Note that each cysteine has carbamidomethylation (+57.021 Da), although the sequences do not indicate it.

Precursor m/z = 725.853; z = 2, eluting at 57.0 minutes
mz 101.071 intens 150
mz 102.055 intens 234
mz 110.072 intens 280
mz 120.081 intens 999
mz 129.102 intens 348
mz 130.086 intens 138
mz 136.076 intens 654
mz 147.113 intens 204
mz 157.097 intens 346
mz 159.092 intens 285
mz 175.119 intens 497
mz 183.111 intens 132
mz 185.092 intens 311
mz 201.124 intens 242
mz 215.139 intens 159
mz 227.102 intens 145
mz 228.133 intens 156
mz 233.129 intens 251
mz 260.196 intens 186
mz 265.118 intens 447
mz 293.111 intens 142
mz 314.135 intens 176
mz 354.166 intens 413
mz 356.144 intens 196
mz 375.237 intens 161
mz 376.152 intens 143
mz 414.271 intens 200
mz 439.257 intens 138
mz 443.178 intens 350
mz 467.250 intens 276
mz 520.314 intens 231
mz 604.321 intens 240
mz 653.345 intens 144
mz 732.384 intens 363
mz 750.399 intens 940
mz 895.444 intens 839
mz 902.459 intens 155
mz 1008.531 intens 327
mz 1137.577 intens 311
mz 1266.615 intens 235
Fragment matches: 175.119 (y1) | 604.321 (y5) | 732.384 (y6) | 895.444 (y7) | 1008.531 (y8) | 1137.577 (y9) | 1266.615 (y10) | 185.092 (b2) | 314.135 (b3) | 443.178 (b4) | 157.097 (a2) | 356.144 (internal PEE) | 101.071 (imm Q) | 102.055 (imm E) | 136.076 (imm Y)
Candidate: SPEEIYQMALNR
Estimated confidence: confident, 99%
Not ruled out: none found
PTMs: none; Theoretical neutral mass: 1449.6922 Da; Explained intensity: 43%; Bond coverage: 7 of 11; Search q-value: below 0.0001

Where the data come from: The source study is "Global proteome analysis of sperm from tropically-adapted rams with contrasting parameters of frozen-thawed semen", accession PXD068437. Sample from Ovis aries. Recorded for this sample: strain: hair sheep. The protease used was trypsin. Note that the instrument was Q Exactive Plus.